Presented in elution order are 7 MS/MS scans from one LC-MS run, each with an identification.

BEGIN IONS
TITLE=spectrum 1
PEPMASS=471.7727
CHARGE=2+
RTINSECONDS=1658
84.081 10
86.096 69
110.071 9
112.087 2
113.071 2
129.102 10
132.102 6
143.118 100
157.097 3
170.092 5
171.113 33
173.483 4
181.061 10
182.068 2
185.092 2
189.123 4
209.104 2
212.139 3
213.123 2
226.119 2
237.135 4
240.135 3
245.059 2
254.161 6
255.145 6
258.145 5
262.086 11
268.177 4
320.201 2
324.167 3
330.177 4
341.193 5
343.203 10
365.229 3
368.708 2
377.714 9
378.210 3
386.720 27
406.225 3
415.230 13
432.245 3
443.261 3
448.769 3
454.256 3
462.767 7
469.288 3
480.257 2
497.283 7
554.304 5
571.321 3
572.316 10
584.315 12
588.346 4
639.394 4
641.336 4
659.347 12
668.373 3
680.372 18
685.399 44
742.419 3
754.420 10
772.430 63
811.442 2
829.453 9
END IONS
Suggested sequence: GLSPRKDGL
Estimated probability: 0.99
Elemental formula: C40H71N13O13
Calculated mass: 941.5294 Da
Taxon: Homo sapiens
Order not shown by the fragments: none
Ion assignments: y1 = 132.102, y2 = 189.123, y4 = 432.245, y5 = 588.346, y6 = 685.399, y6(2+) = 343.203, y7 = 772.430, y7(2+) = 386.720, y8(2+) = 443.261, b2 = 171.113, b3 = 258.145, b6 = 639.394, b6(2+) = 320.201, b7 = 754.420, b7(2+) = 377.714, b8 = 811.442, b8(2+) = 406.225, y5-17 = 571.321, y6-17 = 668.373, y7-17(2+) = 378.210, b3-18 = 240.135, b7-18(2+) = 368.708, a2 = 143.118, precursor-18(2+) = 462.767, int(SP-28) = 157.097, int(SP) = 185.092, int(PR) = 254.161, int(SPR) = 341.193, int(SPRK) = 469.288, int(PRKD) = 497.283, int(PRKDG) = 554.304, K-17 immonium = 84.081, L/I immonium = 86.096, R-17 immonium = 112.087

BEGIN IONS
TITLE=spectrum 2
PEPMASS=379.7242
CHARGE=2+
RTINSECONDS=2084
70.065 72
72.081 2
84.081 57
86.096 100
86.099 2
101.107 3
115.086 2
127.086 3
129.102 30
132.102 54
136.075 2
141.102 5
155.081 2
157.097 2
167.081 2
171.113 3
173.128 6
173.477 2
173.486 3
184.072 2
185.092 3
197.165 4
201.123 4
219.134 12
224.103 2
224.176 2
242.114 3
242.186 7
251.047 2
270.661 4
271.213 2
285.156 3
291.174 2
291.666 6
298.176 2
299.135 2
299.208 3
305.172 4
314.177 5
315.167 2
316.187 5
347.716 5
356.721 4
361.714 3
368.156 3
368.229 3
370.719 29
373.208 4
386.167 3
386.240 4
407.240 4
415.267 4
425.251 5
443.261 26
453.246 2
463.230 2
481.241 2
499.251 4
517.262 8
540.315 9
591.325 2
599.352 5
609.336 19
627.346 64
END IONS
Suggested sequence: KLGSGPSI
Estimated probability: 0.99
Elemental formula: C33H59N9O11
Calculated mass: 757.4334 Da
Order not shown by the fragments: K1-L2
Ion assignments: y1 = 132.102, y2 = 219.134, y3 = 316.187, y4 = 373.208, y6 = 517.262, b2 = 242.186, b3 = 299.208, b4 = 386.240, b5 = 443.261, b6 = 540.315, b6(2+) = 270.661, b7 = 627.346, b7(2+) = 314.177, y2-18 = 201.123, y3-18 = 298.176, y6-18 = 499.251, b2-18 = 224.176, b4-18 = 368.229, b5-18 = 425.251, b7-18 = 609.336, b7-18(2+) = 305.172, a1 = 101.107, a3 = 271.213, a5 = 415.267, a7 = 599.352, precursor-18(2+) = 370.719, int(GP-28) = 127.086, int(GP) = 155.081, int(PS-28) = 157.097, int(PS-18) = 167.081, int(LG) = 171.113, int(PS) = 185.092, int(SGP-18) = 224.103, int(SGP) = 242.114, int(GSGP) = 299.135, int(LGSG) = 315.167, P immonium = 70.065, K-17 immonium = 84.081, L/I immonium = 86.096

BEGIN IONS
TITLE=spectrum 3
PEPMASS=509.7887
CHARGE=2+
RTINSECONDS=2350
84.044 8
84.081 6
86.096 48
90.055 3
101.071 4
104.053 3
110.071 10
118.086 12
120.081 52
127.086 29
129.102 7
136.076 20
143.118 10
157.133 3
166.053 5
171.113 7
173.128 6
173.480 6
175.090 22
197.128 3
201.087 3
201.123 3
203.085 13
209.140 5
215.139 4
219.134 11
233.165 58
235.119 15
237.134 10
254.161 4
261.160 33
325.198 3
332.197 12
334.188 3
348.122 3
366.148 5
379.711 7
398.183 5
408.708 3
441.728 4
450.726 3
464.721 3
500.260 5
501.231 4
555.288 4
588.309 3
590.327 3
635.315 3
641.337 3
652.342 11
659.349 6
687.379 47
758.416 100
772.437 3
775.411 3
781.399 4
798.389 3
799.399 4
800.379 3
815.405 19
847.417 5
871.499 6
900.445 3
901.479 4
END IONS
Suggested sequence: FIAPRQSTV
Estimated probability: 0.99
Elemental formula: C46H75N13O13
Calculated mass: 1017.5607 Da
Taxon: Homo sapiens
Order not shown by the fragments: R5-S7
Ion assignments: y1 = 118.086, y2 = 219.134, y5 = 590.327, y6 = 687.379, y7 = 758.416, y7(2+) = 379.711, y8 = 871.499, b2 = 261.160, b3 = 332.197, y2-18 = 201.123, a2 = 233.165, int(PR) = 254.161, int(APR) = 325.198, Q-17 immonium = 84.044, L/I immonium = 86.096, Q immonium = 101.071, F immonium = 120.081
Another precursor seems to contribute: AMYPHVTQA (2+), giving y1 = 90.055, b2 = 203.085, b3 = 366.148, y5 = 555.288, y6 = 652.342, b7 = 800.379, y7 = 815.405

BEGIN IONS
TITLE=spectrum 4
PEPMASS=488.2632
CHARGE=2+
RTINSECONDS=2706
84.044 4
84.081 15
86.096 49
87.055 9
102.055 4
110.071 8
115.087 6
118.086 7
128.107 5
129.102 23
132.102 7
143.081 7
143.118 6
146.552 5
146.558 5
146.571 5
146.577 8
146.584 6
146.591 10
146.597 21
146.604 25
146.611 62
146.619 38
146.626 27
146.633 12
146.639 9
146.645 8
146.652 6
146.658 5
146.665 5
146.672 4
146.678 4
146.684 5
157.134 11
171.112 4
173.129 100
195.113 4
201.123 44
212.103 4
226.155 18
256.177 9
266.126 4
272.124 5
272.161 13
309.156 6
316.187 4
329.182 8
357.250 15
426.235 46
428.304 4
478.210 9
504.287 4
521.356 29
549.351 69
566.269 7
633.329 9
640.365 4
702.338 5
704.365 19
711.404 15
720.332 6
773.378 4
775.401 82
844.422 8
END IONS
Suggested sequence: SLAAEM[Oxidation]PKL
Estimated probability: 0.99
Elemental formula: C42H74N10O14S
Calculated mass: 974.5107 Da
Taxon: Homo sapiens
Order not shown by the fragments: S1-L2, P7-K8
Ion assignments: y1 = 132.102, y3 = 357.250, y4 = 504.287, y5 = 633.329, y6 = 704.365, y7 = 775.401, b2 = 201.123, b3 = 272.161, b8 = 844.422, y6-64 = 640.365, y7-64 = 711.404, a2 = 173.129, int(AAE) = 272.124, E-18 immonium = 84.044, K-17 immonium = 84.081, L/I immonium = 86.096, E immonium = 102.055

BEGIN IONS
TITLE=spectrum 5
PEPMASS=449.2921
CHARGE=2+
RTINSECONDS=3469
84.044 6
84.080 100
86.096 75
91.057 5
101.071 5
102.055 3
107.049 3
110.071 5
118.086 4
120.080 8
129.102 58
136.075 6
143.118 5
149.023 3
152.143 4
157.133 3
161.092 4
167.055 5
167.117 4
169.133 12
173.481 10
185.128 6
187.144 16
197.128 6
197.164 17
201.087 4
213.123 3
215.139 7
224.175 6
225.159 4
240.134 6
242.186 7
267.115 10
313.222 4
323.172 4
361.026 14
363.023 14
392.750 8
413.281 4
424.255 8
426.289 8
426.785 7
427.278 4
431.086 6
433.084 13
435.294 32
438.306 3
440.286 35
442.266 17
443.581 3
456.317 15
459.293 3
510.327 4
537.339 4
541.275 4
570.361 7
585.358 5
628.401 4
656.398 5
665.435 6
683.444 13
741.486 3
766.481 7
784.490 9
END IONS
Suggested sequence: KLAEKLPV
Estimated probability: 0.99
Elemental formula: C42H76N10O11
Calculated mass: 896.5695 Da
Taxon: Homo sapiens
Order not shown by the fragments: K1-L2
Ion assignments: y1 = 118.086, y2 = 215.139, y4 = 456.317, y5 = 585.358, y6 = 656.398, b2 = 242.186, b3 = 313.222, b4 = 442.266, b5 = 570.361, b6 = 683.444, y2-18 = 197.128, y4-18 = 438.306, b2-18 = 224.175, b2-17 = 225.159, b4-18 = 424.255, b4-17(2+) = 213.123, b6-18 = 665.435, precursor-18(2+) = 440.286, E-18 immonium = 84.044, K-17 immonium = 84.080, L/I immonium = 86.096, E immonium = 102.055

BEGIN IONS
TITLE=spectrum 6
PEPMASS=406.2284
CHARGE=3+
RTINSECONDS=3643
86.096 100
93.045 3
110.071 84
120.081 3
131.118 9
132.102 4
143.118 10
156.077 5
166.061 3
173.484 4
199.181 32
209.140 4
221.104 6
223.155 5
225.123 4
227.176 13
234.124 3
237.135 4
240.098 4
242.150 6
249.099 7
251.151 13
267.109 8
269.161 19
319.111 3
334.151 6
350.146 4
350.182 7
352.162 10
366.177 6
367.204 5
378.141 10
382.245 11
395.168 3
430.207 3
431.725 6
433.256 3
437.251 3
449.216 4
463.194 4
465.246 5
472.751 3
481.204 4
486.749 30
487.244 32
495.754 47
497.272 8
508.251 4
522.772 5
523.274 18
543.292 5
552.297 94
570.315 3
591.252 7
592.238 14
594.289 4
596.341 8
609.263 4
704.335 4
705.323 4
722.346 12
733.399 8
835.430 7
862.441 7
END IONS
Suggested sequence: ILQEHVDLHL
Estimated probability: 0.99
Elemental formula: C55H89N15O16
Calculated mass: 1215.6612 Da
Taxon: Homo sapiens
Order not shown by the fragments: none
Ion assignments: y1 = 132.102, y2 = 269.161, y3 = 382.245, y4 = 497.272, y5 = 596.341, y6 = 733.399, y6(2+) = 367.204, y7 = 862.441, y7(2+) = 431.725, y8(2+) = 495.754, y9(2+) = 552.297, b2 = 227.176, b7 = 835.430, b9(2+) = 543.292, y2-18 = 251.151, y8-18(2+) = 486.749, y8-17(2+) = 487.244, a2 = 199.181, int(HV-28) = 209.140, int(HV) = 237.135, int(LQ) = 242.150, int(EH-18) = 249.099, int(EH) = 267.109, int(HVD) = 352.162, int(EHV) = 366.177, int(QEH) = 395.168, int(HVDL) = 465.246, int(EHVD) = 481.204, int(LQEH) = 508.251, L/I immonium = 86.096, H immonium = 110.071

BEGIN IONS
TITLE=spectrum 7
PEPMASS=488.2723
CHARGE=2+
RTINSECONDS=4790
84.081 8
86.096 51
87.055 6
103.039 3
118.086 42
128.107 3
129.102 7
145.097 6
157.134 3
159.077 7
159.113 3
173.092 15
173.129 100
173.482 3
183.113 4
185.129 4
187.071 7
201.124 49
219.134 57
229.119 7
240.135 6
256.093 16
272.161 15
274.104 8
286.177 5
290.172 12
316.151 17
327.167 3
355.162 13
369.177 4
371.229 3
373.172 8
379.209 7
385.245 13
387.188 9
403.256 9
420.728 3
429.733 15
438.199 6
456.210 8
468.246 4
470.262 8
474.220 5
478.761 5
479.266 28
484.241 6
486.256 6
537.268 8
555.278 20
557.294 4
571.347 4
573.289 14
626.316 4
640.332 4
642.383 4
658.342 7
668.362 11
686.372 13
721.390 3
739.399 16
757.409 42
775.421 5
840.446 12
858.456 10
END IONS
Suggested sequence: SLDASVIATV
Estimated probability: 0.99
Elemental formula: C42H74N10O16
Calculated mass: 974.5284 Da
Taxon: Homo sapiens
Order not shown by the fragments: S1-L2
Ion assignments: y1 = 118.086, y2 = 219.134, y3 = 290.172, y4 = 403.256, y8 = 775.421, b2 = 201.124, b3 = 316.151, b4 = 387.188, b5 = 474.220, b6 = 573.289, b7 = 686.372, b8 = 757.409, b9 = 858.456, y3-18 = 272.161, y4-18 = 385.245, y6-18 = 571.347, y7-18 = 642.383, b2-18 = 183.113, b4-18 = 369.177, b5-18 = 456.210, b6-18 = 555.278, b7-18 = 668.362, b8-18 = 739.399, b9-18 = 840.446, a2 = 173.129, precursor-18(2+) = 479.266, int(AT-28) = 145.097, int(IA-28) = 157.134, int(AS) = 159.077, int(AT) = 173.092, int(IA) = 185.129, int(DA) = 187.071, int(LD) = 229.119, int(DAS-18) = 256.093, int(DAS) = 274.104, int(IAT) = 286.177, int(ASVI) = 371.229, int(DASV) = 373.172, L/I immonium = 86.096

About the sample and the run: Taxonomy: Homo sapiens. Recorded for this sample: run type: fraction series; strain: SK-N-MC expressing HLA-A*02:01; material: cells; health: Ewing sarcoma; treatment: interferon gamma; dose: 100 IU/mL; time: 24 h; extract: HLA class I peptides (bb7.2 immunoprecipitation); fraction: 3. Enzyme field: none; sample not digested. Instrument: Orbitrap Fusion (fragmentation by HCD).